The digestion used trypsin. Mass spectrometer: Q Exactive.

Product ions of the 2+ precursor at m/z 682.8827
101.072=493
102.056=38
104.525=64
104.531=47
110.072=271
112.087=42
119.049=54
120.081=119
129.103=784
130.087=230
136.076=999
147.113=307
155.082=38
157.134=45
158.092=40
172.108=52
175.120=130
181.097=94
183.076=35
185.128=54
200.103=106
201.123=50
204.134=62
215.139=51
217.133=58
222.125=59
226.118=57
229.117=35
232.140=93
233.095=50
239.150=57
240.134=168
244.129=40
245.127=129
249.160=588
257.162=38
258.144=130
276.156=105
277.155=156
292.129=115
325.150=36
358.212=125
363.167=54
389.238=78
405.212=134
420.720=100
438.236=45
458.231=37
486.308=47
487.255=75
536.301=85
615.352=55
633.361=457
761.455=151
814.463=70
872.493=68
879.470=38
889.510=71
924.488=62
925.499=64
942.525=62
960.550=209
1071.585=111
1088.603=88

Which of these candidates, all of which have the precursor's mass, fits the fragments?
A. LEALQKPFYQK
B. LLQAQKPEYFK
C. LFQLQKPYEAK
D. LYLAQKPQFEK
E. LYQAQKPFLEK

E. Series b and y, matched ions: 2 for A, 3 for B, 1 for C, 5 for D and 11 for E.

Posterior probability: 99%
Assignments: 147.113 [y1], 276.156 [y2], 389.238 [y3], 536.301 [y4], 633.361 [y5], 761.455 [y6], 889.510 [y7], 960.550 [y8], 1088.603 [y9], 277.155 [b2], 405.212 [b3], 129.103 [y1-H2O], 130.087 [y1-NH3], 258.144 [y2-H2O], 615.352 [y5-H2O], 872.493 [y7-NH3], 942.525 [y8-H2O], 458.231 [b4-H2O], 1071.585 [b9-H2O], 249.160 [a2], 172.108 [int(QA-CO)], 200.103 [int(QA)], 217.133 [int(PF-CO)], 245.127 [int(PF)], 257.162 [int(QK)], 292.129 [int(YQ)], 358.212 [int(PFL)], 363.167 [int(YQA)], 486.308 [int(KPFL)], 487.255 [int(PFLE)], 101.072 [imm Q], 102.056 [imm E], 120.081 [imm F], 136.076 [imm Y]